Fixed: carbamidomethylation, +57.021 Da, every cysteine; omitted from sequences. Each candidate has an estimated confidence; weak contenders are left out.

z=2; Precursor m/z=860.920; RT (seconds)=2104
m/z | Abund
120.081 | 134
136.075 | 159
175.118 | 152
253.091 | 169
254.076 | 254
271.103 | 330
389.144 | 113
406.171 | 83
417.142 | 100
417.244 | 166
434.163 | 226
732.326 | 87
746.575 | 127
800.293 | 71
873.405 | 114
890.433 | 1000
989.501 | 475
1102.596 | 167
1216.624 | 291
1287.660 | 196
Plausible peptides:
1. [+42.0106]-NNYANIVPFNDIER [0.70]
Assigned peaks: 120.081 imm F, 136.075 imm Y, 175.118 y1, 253.091 b2-H2O, 254.076 b2-NH3, 271.103 b2, 406.171 a3, 417.142 b3-NH3, 417.244 y3, 434.163 b3, 732.326 b6, 873.405 y7-NH3, 890.433 y7, 989.501 y8, 1102.596 y9, 1216.624 y10, 1287.660 y11

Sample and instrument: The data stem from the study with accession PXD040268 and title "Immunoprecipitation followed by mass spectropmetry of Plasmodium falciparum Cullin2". Taxon: Plasmodium falciparum 3D7. The sample: material: asexual blood-stage parasites (saponin-isolated); genotype: PfCullin-2-cDDHA knock-in (HA-tagged); treatment: bait PfCullin-2-HA; extract: anti-HA immunoprecipitate. Digestion protease: trypsin. Fragmentation by HCD; spectra measured on Q Exactive HF.